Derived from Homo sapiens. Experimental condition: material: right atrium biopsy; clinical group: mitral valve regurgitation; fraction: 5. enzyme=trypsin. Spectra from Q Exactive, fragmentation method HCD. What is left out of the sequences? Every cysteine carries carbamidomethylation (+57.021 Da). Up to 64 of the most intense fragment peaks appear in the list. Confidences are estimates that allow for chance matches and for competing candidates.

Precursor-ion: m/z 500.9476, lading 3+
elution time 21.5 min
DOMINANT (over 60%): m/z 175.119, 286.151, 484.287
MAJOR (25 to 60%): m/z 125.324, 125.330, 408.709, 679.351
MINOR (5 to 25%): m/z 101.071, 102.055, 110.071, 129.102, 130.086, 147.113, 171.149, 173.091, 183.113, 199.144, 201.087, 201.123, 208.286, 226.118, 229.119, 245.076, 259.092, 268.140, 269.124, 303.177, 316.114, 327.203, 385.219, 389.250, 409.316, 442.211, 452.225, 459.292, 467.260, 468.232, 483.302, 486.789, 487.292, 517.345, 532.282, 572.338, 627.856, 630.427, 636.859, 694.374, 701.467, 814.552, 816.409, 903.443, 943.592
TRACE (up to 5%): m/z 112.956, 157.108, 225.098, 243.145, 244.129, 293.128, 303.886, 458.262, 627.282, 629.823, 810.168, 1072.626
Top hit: LDEAEQ[+0.9840]LALKGGKK (confidence 50%) / LDEAEQ[+0.9840]IALKGGKK (confidence 50%)
Mass alone cannot separate the I and L versions.
Neutral mass: 1499.821 Da
What each peak is, taking the likeliest candidate:
y1 147.113
y4 389.250
y5 517.345
y6 630.427
y7 701.467
y8 814.552
y9 943.592
y10 1072.626
y11^2 572.338
y12^2 636.859
y13^2 694.374
b2 229.119
y1-H2O 129.102
y1-NH3 130.086
y12-H2O^2 627.856
a2 201.123
imm E 102.055